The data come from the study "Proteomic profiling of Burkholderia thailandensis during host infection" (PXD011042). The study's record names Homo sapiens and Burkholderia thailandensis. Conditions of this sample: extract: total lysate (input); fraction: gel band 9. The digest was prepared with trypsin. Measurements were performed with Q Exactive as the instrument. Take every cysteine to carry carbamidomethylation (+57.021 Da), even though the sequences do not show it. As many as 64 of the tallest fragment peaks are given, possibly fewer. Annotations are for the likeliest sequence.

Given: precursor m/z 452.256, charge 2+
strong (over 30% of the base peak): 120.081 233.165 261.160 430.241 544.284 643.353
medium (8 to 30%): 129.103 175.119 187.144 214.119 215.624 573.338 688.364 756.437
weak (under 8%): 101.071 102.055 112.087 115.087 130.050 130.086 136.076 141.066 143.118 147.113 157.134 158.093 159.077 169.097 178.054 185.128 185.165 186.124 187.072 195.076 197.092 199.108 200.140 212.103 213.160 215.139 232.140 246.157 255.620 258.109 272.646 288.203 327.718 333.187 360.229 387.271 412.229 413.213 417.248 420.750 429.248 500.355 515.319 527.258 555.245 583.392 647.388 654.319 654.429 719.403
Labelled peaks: 175.119 [y1]; 232.140 [y2]; 333.187 [y3]; 430.241 [y4]; 215.624 [y4++]; 544.284 [y5]; 272.646 [y5++]; 643.353 [y6]; 756.437 [y7]; 261.160 [b2]; 360.229 [b3]; 158.093 [y1-NH3]; 412.229 [y4-H2O]; 413.213 [y4-NH3]; 527.258 [y5-NH3]; 233.165 [a2]; 141.066 [int. TG-H2O]; 159.077 [int. TG]; 185.165 [int. LV-CO]; 186.124 [int. VN-CO]; 199.108 [int. PT]; 212.103 [int. NP]; 213.160 [int. LV]; 214.119 [int. VN]; 112.087 [imm(R-NH3)]; 120.081 [imm(F)]
Candidate: FLVNPTGR (prob. 0.99)
Mods: none
Molecular formula: C41H66N12O11
Explained intensity: 78%
Bond coverage: 7 of 7
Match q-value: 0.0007
Protein match: S-adenosylmethionine synthase (metK, Q2T267)
Taxon: Burkholderia thailandensis
Measured neutral mass: 902.497 Da